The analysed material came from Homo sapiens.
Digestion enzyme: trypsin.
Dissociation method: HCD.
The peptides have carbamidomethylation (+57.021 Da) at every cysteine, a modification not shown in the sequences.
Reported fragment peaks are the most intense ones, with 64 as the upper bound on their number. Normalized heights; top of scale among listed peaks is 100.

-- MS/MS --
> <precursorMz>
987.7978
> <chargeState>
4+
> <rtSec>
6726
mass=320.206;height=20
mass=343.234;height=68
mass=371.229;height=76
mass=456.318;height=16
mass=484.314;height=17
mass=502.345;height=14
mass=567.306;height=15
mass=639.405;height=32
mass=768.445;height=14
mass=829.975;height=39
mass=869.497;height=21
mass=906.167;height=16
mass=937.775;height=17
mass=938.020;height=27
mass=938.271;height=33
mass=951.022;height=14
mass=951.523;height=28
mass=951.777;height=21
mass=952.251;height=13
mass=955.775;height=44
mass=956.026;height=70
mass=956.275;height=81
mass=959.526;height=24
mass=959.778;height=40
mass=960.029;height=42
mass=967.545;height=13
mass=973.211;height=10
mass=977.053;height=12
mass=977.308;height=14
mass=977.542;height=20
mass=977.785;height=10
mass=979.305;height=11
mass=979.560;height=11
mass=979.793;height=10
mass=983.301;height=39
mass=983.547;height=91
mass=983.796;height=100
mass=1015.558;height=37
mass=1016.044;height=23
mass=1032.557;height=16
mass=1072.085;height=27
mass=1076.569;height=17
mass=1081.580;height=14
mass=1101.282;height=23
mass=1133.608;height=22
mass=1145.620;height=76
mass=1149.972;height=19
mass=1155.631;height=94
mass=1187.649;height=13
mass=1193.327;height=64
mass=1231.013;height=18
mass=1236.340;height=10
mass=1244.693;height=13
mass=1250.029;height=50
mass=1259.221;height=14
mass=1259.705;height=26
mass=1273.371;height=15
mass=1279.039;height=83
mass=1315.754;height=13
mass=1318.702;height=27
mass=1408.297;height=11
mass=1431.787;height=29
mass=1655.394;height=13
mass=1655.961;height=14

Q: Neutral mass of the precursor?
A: In daltons, 3947.162, from (m/z − 1.00728) × 4.

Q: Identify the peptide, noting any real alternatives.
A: ISGLIYEETRGVLKVFLENVIRDAVTYTEHAKRK
Assignment confidence: firm, 99%

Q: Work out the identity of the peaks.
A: 320.206 (y5++) | 343.234 (a4+) | 371.229 (b4+) | 456.318 (a5+) | 484.314 (b5+) | 502.345 (y4+) | 567.306 (y9++) | 639.405 (y5+) | 768.445 (y6+) | 829.975 (b15++) | 869.497 (y7+) | 906.167 (b24+++) | 937.775 (y32++++) | 938.020 (y32++++ isotope) | 938.271 (y32++++ 2nd isotope) | 951.022 (y16++) | 951.523 (y16++ isotope) | 959.526 (y33++++) | 959.778 (y33++++ isotope) | 960.029 (y33++++ 2nd isotope) | 983.301 (p-H2O++++) | 983.547 (p-NH3++++) | 983.796 (p-NH3++++ isotope) | 1015.558 (y17++) | 1016.044 (b18-NH3++) | 1032.557 (y8+) | 1072.085 (y18++) | 1081.580 (b19++) | 1101.282 (y28+++) | 1133.608 (y9+) | 1145.620 (y19++) | 1155.631 (y29+++) | 1193.327 (y30+++) | 1231.013 (y31+++) | 1250.029 (y32+++) | 1259.221 (y21++) | 1279.039 (y33+++) | 1315.754 (y22++) | 1318.702 (b12+) | 1408.297 (b25++) | 1431.787 (b13+) | 1655.394 (b29++)